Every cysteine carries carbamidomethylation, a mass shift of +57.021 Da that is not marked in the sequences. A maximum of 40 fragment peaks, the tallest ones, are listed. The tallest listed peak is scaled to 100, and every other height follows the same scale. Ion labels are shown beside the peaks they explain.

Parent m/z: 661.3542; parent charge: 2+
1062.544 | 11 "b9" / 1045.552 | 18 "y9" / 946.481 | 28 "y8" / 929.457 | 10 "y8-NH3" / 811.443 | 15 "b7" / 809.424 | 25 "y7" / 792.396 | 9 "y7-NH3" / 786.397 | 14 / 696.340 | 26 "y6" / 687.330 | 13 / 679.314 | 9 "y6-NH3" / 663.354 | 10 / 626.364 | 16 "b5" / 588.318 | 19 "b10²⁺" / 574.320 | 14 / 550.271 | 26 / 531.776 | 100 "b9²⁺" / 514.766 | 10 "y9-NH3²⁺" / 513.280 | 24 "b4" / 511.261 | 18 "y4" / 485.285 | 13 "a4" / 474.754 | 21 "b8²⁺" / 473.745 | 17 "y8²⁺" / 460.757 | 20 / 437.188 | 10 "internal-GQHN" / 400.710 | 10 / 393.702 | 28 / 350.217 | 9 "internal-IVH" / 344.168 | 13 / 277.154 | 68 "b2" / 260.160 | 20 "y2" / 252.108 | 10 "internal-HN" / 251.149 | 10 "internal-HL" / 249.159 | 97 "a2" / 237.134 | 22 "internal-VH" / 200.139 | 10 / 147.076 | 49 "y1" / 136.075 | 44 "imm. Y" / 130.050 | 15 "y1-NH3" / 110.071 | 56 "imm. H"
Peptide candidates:
1) YIVHLGQHNLQ 99%
PTMs: none
Formula: C60H92N18O16
Intensity explained: 84%
Protein: Kallikrein-11 (KLK11, Q9UBX7)
Protein positions: 100-110
Species: Homo sapiens
Precursor neutral mass: 1320.694 Da
Residues the ladder does not order: Y1-I2, G6-Q7

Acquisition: The material is from Homo sapiens. The fragments were produced by HCD.